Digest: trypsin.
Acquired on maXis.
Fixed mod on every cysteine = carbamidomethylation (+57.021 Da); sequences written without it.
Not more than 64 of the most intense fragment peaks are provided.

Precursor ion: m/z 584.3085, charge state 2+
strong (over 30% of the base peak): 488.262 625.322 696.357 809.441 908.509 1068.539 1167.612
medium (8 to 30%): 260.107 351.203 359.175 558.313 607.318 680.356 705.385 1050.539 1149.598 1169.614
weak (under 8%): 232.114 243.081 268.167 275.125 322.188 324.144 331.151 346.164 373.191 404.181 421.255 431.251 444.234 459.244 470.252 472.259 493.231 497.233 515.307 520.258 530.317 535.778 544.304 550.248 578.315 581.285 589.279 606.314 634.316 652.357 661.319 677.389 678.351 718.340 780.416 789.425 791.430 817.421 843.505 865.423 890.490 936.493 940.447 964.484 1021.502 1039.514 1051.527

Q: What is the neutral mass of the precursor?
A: Take the m/z, subtract 1.00728, multiply what remains by 2, and you get 1166.602 Da.

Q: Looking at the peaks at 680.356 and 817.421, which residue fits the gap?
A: Spacing 137.065 -> histidine (H), residue mass 137.059.

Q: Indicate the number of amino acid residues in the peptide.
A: It contains 10 residues.

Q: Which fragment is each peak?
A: [(351.203, "y3"), (488.262, "y4"), (625.322, "y5"), (696.357, "y6"), (809.441, "y7"), (908.509, "y8"), (1068.539, "y9"), (260.107, "b2"), (359.175, "b3"), (472.259, "b4"), (680.356, "b6"), (817.421, "b7"), (964.484, "b8"), (1021.502, "b9"), (470.252, "y4-18"), (232.114, "a2"), (652.357, "a6"), (789.425, "a7"), (936.493, "a8"), (1167.612, "p"), (275.125, "int HH"), (322.188, "int LAH"), (346.164, "int AHH"), (373.191, "int CVL"), (421.255, "int VLAH"), (459.244, "int LAHH"), (493.231, "int AHHF")]

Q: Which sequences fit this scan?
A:
  VCVLAHHFGK | 0.99

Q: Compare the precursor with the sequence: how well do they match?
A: Taking 584.3082 as the calculated m/z, the error equals +0.5 ppm.

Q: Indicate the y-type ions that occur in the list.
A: y3, y4, y5, y6, y7, y8 and y9.

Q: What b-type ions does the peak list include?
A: b2, b3, b4, b6, b7, b8 and b9.